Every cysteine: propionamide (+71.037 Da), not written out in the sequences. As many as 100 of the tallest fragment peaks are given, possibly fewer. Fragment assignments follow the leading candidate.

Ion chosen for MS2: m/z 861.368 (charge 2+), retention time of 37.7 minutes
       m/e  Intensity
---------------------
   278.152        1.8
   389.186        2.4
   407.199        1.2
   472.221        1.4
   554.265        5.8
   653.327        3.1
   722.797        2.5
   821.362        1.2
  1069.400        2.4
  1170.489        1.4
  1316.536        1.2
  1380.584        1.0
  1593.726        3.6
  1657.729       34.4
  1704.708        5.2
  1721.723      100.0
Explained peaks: y2 = 278.152 | b3 = 389.186 | y3 = 407.199 | b4-CH4SO = 472.221 | y4 = 554.265 | y5 = 653.327 | b11++ = 722.797 | b8 = 1069.400 | y10-NH3 = 1316.536 | b11-CH4SO = 1380.584 | prec = 1721.723
First choice: KMEM(+15.99)EM(+15.99)EQVFEMK
Chance of being right: 65%
Next best: KM(+15.99)EMEM(+15.99)EQVFEMK 10%; KM(+15.99)EM(+15.99)EMEQVFEMK 10%
Too few site-determining ions to place the modification firmly.
Source protein: Septin-7 (SEPTIN7, Q16181)
Residues: 352-364
Species: Homo sapiens
Measured neutral mass: 1720.721 Da

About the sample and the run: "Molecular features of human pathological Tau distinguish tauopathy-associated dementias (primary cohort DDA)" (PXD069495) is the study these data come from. Source organism: Homo sapiens. Sample conditions: material: cerebral cortex; clinical group: chronic traumatic encephalopathy; extract: sarkosyl-insoluble fraction. Digestion enzyme: trypsin. Instrument: timsTOF Pro.